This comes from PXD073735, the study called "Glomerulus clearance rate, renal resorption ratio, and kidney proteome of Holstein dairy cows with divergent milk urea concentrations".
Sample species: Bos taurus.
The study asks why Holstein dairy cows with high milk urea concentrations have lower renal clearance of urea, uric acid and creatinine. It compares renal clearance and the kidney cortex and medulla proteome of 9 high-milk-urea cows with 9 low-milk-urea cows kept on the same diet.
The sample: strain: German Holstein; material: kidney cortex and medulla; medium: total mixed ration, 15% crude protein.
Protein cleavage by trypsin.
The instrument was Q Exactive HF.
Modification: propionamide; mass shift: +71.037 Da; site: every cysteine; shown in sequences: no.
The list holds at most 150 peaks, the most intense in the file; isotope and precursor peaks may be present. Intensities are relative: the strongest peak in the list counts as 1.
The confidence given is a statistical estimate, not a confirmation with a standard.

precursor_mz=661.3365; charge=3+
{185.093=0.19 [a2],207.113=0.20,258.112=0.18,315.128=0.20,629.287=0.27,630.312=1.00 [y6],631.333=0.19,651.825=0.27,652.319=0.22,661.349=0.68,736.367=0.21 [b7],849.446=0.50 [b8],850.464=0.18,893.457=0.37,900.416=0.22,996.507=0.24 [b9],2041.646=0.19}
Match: DPPANIQLFQEVPNGQSK
Chance of being right: 60%
Could also be: another sequence or form, 40%
Observed mass: 1980.988 Da